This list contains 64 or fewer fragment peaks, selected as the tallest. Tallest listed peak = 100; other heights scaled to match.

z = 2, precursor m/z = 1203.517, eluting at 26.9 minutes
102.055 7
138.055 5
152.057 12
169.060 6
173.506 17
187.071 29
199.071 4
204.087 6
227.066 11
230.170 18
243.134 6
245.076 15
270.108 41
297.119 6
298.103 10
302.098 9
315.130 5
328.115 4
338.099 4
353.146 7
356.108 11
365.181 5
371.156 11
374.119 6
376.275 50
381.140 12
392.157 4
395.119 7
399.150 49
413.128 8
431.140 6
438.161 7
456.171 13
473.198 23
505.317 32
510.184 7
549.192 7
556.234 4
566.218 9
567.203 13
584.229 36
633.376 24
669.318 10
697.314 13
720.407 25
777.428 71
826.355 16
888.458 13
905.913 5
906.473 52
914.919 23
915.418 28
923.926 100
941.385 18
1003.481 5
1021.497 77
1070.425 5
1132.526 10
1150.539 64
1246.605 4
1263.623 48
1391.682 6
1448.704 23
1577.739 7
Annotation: 376.275: y(1) +K(tmt), 505.317: y(2) +E, 633.376: y(3) +Q, 720.407: y(4) +S, 777.428: y(5) +G, 906.473: y(6) +E, 1021.497: y(7) +D, 1150.539: y(8) +E, 1263.623: y(9) +L, 1391.682: y(10) +Q, 1448.704: y(11) +G, 1577.739: y(12) +E, 923.926: y(15)++ +PGD, 245.076: b(2) +ED, 374.119: b(3) +E, 431.140: b(4) +G, 888.458: y(6)-H2O, 1003.481: y(7)-H2O, 1132.526: y(8)-H2O, 1246.605: y(9)-NH3, 914.919: y(15)-H2O++, 915.418: y(15)-NH3++, 227.066: b(2)-H2O, 356.108: b(3)-H2O, 413.128: b(4)-H2O, 102.055: a(1), 169.060: internal EG-H2O, 187.071: internal EG, 243.134: internal LE, 270.108: internal PGD, 297.119: internal EGQ-H2O, 302.098: internal DEG, 315.130: internal EGQ, 399.150: internal EPGD, 456.171: internal PGDEG, 584.229: internal PGDEGQ, 230.170: whole tag
Suggested sequence: EDEGEPGDEGQLEDEGSQEK(tmt)
Certainty: 99%
Monoisotopic mass: 2405.0193 Da
Matched intensity: 79%
Backbone bonds with an ion: 16 of 19
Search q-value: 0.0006
Order taken from the database: E1-D2, P6-D8

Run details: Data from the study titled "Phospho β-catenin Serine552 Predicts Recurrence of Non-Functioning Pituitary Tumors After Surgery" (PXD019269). The sample was prepared from Homo sapiens. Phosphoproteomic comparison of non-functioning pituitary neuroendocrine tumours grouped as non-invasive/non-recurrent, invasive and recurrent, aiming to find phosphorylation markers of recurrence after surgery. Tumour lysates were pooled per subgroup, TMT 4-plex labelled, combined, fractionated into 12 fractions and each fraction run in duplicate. Experimental condition: material: pituitary tumour tissue; clinical group: non-functioning pituitary tumour; extract: TiO2 phosphopeptide enrichment; tmt channels: non-invasive/non-recurrent (126), invasive (127, 129), recurrent (130); fraction: bRPLC fraction 3. Digestion of the proteins employed trypsin. Instrument: LTQ Orbitrap, HCD.